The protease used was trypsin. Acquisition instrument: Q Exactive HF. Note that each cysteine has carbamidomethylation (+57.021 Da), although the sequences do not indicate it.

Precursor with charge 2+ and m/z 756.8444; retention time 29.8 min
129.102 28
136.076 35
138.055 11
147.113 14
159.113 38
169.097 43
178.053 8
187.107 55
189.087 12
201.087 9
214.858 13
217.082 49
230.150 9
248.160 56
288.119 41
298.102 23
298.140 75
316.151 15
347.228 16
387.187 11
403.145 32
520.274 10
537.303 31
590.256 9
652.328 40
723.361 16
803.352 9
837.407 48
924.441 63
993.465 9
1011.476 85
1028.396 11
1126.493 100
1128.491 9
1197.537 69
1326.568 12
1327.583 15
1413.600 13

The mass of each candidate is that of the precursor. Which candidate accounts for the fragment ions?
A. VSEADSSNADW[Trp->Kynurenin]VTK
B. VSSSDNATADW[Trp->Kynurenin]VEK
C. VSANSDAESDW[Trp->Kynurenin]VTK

(A)
Matches (b and y ions) = 16 for A, 4 for B and 8 for C.

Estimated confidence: 90%
Fragment assignments: 129.102 = y1-H2O; 147.113 = y1; 159.113 = a2; 169.097 = b2-H2O; 187.107 = b2; 189.087 = int(SE-CO); 201.087 = int(EA); 217.082 = int(SE); 230.150 = y2-H2O; 248.160 = y2; 288.119 = int(SEA); 298.140 = b3-H2O; 316.151 = b3; 347.228 = y3; 387.187 = b4; 403.145 = int(SEAD); 520.274 = y4-NH3; 537.303 = y4; 652.328 = y5; 723.361 = y6; 837.407 = y7; 924.441 = y8; 993.465 = y9-H2O; 1011.476 = y9; 1126.493 = y10; 1197.537 = y11; 1326.568 = y12; 1327.583 = y12 iso1; 1413.600 = y13